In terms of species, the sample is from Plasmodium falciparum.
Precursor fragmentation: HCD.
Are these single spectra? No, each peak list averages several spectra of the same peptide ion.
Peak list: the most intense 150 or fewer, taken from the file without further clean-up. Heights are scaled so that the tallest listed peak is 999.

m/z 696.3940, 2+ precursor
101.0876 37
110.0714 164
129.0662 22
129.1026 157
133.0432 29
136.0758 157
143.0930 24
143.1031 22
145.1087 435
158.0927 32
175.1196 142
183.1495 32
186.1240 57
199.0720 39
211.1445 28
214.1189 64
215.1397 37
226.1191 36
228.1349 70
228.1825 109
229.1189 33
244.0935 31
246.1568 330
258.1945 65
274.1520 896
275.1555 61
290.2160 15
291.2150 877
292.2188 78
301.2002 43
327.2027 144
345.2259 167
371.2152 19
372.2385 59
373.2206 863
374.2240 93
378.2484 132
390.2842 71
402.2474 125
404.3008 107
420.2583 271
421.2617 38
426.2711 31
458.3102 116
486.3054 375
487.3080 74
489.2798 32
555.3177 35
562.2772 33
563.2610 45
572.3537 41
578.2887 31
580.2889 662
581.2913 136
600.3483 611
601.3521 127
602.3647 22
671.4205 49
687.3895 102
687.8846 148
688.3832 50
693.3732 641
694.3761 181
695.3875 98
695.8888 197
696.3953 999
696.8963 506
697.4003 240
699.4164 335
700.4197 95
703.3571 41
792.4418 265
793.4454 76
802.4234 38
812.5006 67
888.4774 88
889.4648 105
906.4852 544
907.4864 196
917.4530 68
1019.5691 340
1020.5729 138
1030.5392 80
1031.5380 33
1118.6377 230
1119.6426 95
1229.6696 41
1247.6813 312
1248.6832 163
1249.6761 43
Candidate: (+144.10)-EVINVLC(+57.02)EK(+144.10)
Conf.: confident, 99%
Modified residues: an iTRAQ 4-plex tag on the N-terminus, carbamidomethylation on C7 and an iTRAQ 4-plex tag on K9
Elemental formula: C55[13C]6H106N14[15N]2O18S
Monoisotopic mass: 1390.7734 Da
Explained intensity: 82%
From protein: Myosin-A (MyoA, Q8IDR3)
Residues: 526-534
Organism: Plasmodium falciparum
Fragment ions:
133.0432 C(cam) immonium
145.1087 intact tag
186.1240 internal NV-CO
214.1189 internal NV
228.1349 internal IN
246.1568 a1
274.1520 b1
275.1555 b1 13C
291.2150 y1
292.2188 y1 13C
327.2027 internal VIN
345.2259 a2
373.2206 b2
374.2240 b2 13C
402.2474 y2-H2O
420.2583 y2
421.2617 y2 13C
426.2711 internal VINV
458.3102 a3
486.3054 b3
487.3080 b3 13C
562.2772 y3-H2O
563.2610 y3-NH3
572.3537 a4
580.2889 y3
581.2913 y3 13C
600.3483 b4
601.3521 b4 13C
602.3647 b4 13C2
671.4205 a5
687.3895 precursor-H2O++
687.8846 precursor-NH3++
688.3832 precursor-NH3++ 13C
693.3732 y4
694.3761 y4 13C
695.3875 y4 13C2
696.3953 precursor++
696.8963 precursor++ 13C
697.4003 precursor++ 13C2
699.4164 b5
700.4197 b5 13C
792.4418 y5
793.4454 y5 13C
812.5006 b6
888.4774 y6-H2O
889.4648 y6-NH3
906.4852 y6
907.4864 y6 13C
1019.5691 y7
1020.5729 y7 13C
1118.6377 y8
1119.6426 y8 13C